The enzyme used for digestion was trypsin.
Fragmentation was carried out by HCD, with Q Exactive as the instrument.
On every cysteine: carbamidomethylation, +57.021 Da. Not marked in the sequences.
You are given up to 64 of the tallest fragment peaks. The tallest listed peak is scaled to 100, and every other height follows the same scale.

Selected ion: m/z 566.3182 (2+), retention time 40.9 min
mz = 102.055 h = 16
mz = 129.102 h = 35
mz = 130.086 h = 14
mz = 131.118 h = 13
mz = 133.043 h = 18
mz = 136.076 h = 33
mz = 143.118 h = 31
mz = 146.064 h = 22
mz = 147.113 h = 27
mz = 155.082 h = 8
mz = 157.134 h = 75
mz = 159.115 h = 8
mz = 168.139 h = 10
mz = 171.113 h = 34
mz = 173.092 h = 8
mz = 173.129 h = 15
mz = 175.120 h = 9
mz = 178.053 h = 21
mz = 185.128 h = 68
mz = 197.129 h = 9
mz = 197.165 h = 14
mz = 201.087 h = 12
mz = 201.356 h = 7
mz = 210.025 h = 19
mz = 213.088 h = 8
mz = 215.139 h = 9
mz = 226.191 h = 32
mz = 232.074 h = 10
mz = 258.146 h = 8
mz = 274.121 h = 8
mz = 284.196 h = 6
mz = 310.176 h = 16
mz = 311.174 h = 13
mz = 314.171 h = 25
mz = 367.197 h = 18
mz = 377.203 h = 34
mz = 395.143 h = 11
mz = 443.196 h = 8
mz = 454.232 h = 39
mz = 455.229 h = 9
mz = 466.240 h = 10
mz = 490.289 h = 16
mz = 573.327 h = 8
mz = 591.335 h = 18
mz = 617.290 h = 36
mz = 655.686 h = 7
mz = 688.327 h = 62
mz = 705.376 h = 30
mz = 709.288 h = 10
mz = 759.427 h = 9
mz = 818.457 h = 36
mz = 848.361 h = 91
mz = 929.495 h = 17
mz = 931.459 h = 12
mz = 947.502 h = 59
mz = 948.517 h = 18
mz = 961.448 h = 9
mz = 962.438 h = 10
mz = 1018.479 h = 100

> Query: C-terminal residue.
K, that is, lysine.

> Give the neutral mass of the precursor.
1130.622 Da, which is the difference m/z − 1.00728 multiplied by 2.

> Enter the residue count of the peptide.
A total of 10 residues.

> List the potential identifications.
LAELNTLTEK
Probability correct: 0.99
Runners-up: none

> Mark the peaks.
147.113  y1
377.203  y3
490.289  y4
591.335  y5
705.376  y6
818.457  y7
947.502  y8
185.128  b2
314.171  b3
129.102  y1-18
130.086  y1-17
258.146  y2-18
573.327  y5-18
929.495  y8-18
157.134  a2
102.055  E immonium
Another precursor seems to contribute: IGLCAYSGYK, 2+, precursor 566.28. Ions: b2 171.113, b3 284.196, y2 310.176, y3 367.197, y4 454.232, y5 617.290, y6 688.327, y7 848.361, y8 961.448